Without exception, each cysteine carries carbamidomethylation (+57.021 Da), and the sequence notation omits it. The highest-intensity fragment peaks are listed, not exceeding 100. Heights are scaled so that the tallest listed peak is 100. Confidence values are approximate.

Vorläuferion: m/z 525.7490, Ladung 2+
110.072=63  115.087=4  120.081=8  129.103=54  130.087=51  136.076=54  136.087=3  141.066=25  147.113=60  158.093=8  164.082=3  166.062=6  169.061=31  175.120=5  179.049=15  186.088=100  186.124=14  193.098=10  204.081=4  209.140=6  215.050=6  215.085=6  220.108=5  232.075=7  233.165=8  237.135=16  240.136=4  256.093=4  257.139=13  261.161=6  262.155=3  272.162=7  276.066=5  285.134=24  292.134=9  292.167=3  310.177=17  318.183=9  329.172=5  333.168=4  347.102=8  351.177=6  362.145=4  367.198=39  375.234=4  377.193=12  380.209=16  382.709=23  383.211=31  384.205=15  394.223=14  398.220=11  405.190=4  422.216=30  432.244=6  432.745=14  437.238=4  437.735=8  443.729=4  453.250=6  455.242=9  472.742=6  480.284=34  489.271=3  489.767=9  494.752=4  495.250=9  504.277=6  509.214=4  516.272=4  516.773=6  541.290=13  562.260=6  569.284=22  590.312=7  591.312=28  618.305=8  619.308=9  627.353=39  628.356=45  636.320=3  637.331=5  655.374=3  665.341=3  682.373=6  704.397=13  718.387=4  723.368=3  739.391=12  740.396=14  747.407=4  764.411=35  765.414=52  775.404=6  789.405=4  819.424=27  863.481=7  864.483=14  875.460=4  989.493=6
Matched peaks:
- 175.120: y1 +R
- 262.155: y2 +S
- 375.234: y3 +I
- 504.277: y4 +E
- 591.312: y5 +S
- 704.397: y6 +L
- 819.424: y7 +D
- 232.075: b2 +AC
- 347.102: b3 +D
- 158.093: y1-NH3
- 204.081: a2
Interpretation: ACDLSEISR (confidence 90%)
Theoretical neutral mass: 1049.4812 Da; Precursor error: +2.2 ppm; Bonds covered: 7 of 8; Order not fixed by the main ion series: A1-C2
Looks chimeric with: ANVHFIGYK [z=2] - y1 147.113, b2 186.088, y2 310.177, y3 367.198, b4 422.216, y4 480.284, b5 569.284, y5 627.353, b6 682.373, b7 739.391, y6 764.411, y7 863.481

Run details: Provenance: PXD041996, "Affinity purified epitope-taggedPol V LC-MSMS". Sample: Arabidopsis thaliana. Sample conditions: strain: T87 cell line; material: cultured cells; genotype: stably expressing 3xFLAG-10xHis-NRPE1 and GFP; extract: anti-FLAG affinity purified Pol V complex; medium: JPL3 medium. Proteolysis was carried out with trypsin. Instrument = Q Exactive; fragmentation = HCD.